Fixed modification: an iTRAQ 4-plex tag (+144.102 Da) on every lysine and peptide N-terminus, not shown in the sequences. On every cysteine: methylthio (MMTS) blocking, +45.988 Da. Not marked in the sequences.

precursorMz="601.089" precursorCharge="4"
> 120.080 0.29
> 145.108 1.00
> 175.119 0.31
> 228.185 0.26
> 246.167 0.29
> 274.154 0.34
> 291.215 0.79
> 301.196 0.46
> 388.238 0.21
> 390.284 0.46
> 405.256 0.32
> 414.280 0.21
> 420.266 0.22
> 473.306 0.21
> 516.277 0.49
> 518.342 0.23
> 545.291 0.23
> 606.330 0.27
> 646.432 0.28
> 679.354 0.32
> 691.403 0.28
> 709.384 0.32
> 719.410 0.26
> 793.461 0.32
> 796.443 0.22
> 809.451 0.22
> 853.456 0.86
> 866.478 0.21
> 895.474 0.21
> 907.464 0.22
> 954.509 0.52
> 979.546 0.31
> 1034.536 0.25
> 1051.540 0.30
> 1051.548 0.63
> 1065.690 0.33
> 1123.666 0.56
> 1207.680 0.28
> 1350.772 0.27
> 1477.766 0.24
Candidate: LFLKFEGLNPTGSFKDR
Match confidence: secure, 99%
Modified residues: only the fixed ones
Matched intensity: 43%
Cleavages seen: 8 of 16
Neutral mass: 2400.327 Da
Residues the ladder does not order: L1-F2, K4-G7, L8-N9, S13-D16
Marked peaks:
y1	175.119
y5	796.443
y6	853.456
y7	954.509
y8	1051.548
b2	405.256
b3	518.342
b7	1123.666
b9	1350.772
y4-H2O	691.403
y8-NH3	1034.536
int(KFEG)	606.330
imm. F	120.080
intact tag	145.108

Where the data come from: The sample is from Acidithiobacillus ferrooxidans ATCC 53993. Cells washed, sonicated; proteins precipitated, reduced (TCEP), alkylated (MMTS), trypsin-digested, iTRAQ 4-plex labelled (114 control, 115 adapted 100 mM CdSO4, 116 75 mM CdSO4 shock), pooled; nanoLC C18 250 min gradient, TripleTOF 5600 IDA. Conditions of this sample: strain: ATCC 53993; material: cells; itraq mix: control (114), adapted to 100 mM CdSO4 (115), 60 min shock in 75 mM CdSO4 (116). Proteins were proteolysed with trypsin. The instrument was TripleTOF 5600.